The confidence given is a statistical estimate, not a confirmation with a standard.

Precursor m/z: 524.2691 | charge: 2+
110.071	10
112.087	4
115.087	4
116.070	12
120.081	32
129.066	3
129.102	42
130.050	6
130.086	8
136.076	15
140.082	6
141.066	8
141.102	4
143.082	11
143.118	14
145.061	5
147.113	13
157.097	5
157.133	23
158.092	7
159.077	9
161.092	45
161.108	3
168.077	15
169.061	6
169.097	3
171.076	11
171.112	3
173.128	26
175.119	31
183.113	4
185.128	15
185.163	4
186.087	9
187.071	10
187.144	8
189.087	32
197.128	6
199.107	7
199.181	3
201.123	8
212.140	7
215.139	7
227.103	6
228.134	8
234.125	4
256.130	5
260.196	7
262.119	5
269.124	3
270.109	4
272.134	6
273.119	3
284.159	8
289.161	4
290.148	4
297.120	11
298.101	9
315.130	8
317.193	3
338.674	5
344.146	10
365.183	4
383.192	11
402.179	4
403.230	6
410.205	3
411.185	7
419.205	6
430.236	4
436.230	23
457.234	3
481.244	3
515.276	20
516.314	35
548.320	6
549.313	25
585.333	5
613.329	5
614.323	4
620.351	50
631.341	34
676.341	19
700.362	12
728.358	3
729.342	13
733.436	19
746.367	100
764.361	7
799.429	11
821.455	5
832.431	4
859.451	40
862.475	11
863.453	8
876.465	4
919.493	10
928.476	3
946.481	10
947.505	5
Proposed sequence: TSLN(+0.98)DLLRD (0.99)
Elemental formula: C43H74N12O18; Matched intensity: 32%; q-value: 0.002; Protein match: 2,3,4,5-tetrahydropyridine-2,6-dicarboxylate N-succinyltransferase (dapD, Q1LNH0); Protein positions: 266-274; Protein's organism: Cupriavidus metallidurans; Observed mass: 1046.524 Da
Peak assignments: 290.15 -> y2+, 403.23 -> y3+, 516.31 -> y4+, 631.34 -> y5+, 746.37 -> y6+, 859.45 -> y7+, 946.48 -> y8+, 189.09 -> b2+, 272.13 -> y2-H2O+, 273.12 -> y2-NH3+, 613.33 -> y5-H2O+, 728.36 -> y6-H2O+, 729.34 -> y6-NH3+, 928.48 -> y8-H2O+, 171.08 -> b2-H2O+, 284.16 -> b3-H2O+, 161.09 -> a2+, 344.15 -> internal LN(+0.98)D, 112.09 -> immonium R-NH3

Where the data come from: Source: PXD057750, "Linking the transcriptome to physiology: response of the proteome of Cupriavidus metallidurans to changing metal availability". Organism: Cupriavidus metallidurans CH34. Recorded for this sample: medium: Tris-buffered mineral salt medium with sodium gluconate. The peptides result from digestion with trypsin. The peptide ions were fragmented by HCD; the mass spectrometer was Orbitrap Exploris 480.